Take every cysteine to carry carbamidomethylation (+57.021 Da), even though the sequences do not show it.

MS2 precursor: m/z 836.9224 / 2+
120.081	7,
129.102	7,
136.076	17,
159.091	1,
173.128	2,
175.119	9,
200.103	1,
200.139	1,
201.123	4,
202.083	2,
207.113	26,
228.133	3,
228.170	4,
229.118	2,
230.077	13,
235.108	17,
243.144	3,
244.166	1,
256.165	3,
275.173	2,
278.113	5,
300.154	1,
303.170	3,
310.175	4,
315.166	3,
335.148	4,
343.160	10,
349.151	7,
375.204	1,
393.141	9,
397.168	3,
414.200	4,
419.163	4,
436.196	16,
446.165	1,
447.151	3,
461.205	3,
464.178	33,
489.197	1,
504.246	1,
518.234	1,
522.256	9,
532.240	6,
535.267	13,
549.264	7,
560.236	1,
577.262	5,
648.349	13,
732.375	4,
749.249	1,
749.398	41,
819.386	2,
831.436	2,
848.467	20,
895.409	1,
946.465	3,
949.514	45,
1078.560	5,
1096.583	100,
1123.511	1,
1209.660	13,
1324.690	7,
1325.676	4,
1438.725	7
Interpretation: AYNDIFTVTLVTCR, probability 0.99
PTMs: only the fixed ones | Calculated mass: 1671.8290 Da | Mass error: +0.7 ppm | Precursor neutral mass: 1671.830 Da
Peak identities:
120.081	7 (immonium F),
129.102	7 (?),
136.076	17 (immonium Y),
159.091	1 (?),
173.128	2 (int. TV-CO),
175.119	9 (y1+),
200.103	1 (?),
200.139	1 (?),
201.123	4 (int. TV),
202.083	2 (int. ND-CO),
207.113	26 (a2+),
228.133	3 (?),
228.170	4 (?),
229.118	2 (int. DI),
230.077	13 (int. ND),
235.108	17 (b2+),
243.144	3 (?),
244.166	1 (?),
256.165	3 (?),
275.173	2 (?),
278.113	5 (int. YN),
300.154	1 (?),
303.170	3 (?),
310.175	4 (?),
315.166	3 (?),
335.148	4 (y2+),
343.160	10 (int. NDI),
349.151	7 (b3+),
375.204	1 (?),
393.141	9 (int. YND),
397.168	3 (?),
414.200	4 (?),
419.163	4 (?),
436.196	16 (y3+),
446.165	1 (b4-H2O+),
447.151	3 (b4-NH3+),
461.205	3 (?),
464.178	33 (b4+),
489.197	1 (?),
504.246	1 (?),
518.234	1 (y4-NH3+),
522.256	9 (?),
532.240	6 (?),
535.267	13 (y4+),
549.264	7 (a5+),
560.236	1 (b5-NH3+),
577.262	5 (b5+),
648.349	13 (y5+),
732.375	4 (y6-NH3+),
749.249	1 (?),
749.398	41 (y6+),
819.386	2 (?),
831.436	2 (y7-NH3+),
848.467	20 (y7+),
895.409	1 (?),
946.465	3 (?),
949.514	45 (y8+),
1078.560	5 (?),
1096.583	100 (y9+),
1123.511	1 (?),
1209.660	13 (y10+),
1324.690	7 (y11+),
1325.676	4 (?),
1438.725	7 (y12+)

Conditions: Sample source (organism): Verticillium dahliae JR2. Sample details: strain: JR2; material: mycelium; medium: simulated xylem medium; time: 2 days; extract: GFP pull-down eluate. Protease for the digest: trypsin. Recorded on Q Exactive HF. Fragments with a clear isotope pattern were recalculated as singly charged ions.